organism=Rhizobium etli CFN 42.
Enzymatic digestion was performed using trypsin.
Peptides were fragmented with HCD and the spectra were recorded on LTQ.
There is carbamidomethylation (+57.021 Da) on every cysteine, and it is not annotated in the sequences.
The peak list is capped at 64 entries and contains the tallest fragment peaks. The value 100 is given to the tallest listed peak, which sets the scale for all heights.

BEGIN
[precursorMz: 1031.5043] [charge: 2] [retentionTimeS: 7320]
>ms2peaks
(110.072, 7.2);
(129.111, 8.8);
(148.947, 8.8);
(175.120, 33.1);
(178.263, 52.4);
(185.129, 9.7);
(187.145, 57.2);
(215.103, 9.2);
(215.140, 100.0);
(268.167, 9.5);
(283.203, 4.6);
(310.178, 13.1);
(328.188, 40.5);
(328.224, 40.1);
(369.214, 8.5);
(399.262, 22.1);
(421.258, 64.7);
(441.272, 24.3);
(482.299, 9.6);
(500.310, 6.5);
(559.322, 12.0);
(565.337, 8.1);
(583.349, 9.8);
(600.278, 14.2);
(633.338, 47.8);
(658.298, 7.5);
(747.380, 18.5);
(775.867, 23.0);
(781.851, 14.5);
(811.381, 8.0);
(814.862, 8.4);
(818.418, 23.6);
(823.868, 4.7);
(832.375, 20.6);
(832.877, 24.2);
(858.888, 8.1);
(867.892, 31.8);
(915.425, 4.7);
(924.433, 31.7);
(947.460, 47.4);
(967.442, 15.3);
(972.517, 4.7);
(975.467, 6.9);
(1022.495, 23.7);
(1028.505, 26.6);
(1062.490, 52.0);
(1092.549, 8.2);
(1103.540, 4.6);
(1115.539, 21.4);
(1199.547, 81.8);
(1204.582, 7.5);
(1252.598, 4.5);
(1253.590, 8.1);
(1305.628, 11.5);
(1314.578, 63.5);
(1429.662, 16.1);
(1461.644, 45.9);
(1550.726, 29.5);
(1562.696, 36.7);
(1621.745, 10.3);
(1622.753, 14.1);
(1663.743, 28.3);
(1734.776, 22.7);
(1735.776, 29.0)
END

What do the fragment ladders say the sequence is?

Precursor at m/z 1031.5043 and 2+, hence neutral mass 2060.994 Da.

For the y series, read from the C-terminus and start from water plus a proton (19.018):
y1 175.120: +156.102 = R
y3 421.258: +246.138 = a gap that could be F + V
y5 633.338: +212.080 = a gap that could be D + P
y6 747.380: +114.042 = N
y7 818.418: +71.038 = A
y8 947.460: +129.042 = E
y9 1062.490: +115.030 = D
y10 1199.547: +137.057 = H
y11 1314.578: +115.031 = D
y12 1461.644: +147.066 = F
y13 1562.696: +101.052 = T
y14 1663.743: +101.047 = T
y15 1734.776: +71.033 = A
Spacing between the final y ion and MH+: 327.23 = an open gap

b series, N-terminal end first, starting from the mass of a proton (1.007):
b2 215.140: +214.133 = a gap that could be L/I + T
b3 328.224: +113.084 = L/I
b4 399.262: +71.038 = A
b5 500.310: +101.048 = T
b? 1115.539: +615.229 = an open gap
b? 1429.662: +314.123 = a gap that could be Q + W

Putting the steps together: [214.133 Da]LATTFDHDEAN[212.080 Da][246.138 Da]R. This is not a full sequence. L = Leu or Ile.

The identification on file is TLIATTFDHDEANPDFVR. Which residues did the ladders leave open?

The gap of 214.133 is TL, calculated 214.132.
The gap of 212.080 is PD, calculated 212.080.
The gap of 246.138 is FV, calculated 246.137.
Peptide mass: 2060.980 Da (calculated).

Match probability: 99%
Fragment assignments: 110.072 = H immonium, 175.120 = y1, 185.129 = IA internal, 187.145 = a2, 215.140 = b2, 328.224 = b3, 399.262 = b4, 421.258 = y3, 482.299 = b5-H2O, 500.310 = b5, 583.349 = b6-H2O, 600.278 = y10^2+, 633.338 = y5, 747.380 = y6, 781.851 = y13^2+, 818.418 = y7, 823.868 = y14-NH3^2+, 832.375 = y14^2+, 832.877 = y14^2+ 13C, 858.888 = y15-H2O^2+, 867.892 = y15^2+, 915.425 = y16-H2O^2+, 924.433 = y16^2+, 947.460 = y8, 1022.495 = precursor-H2O^2+, 1062.490 = y9, 1115.539 = b10, 1199.547 = y10, 1314.578 = y11, 1429.662 = b13, 1461.644 = y12, 1562.696 = y13, 1663.743 = y14, 1734.776 = y15, 1735.776 = y15 13C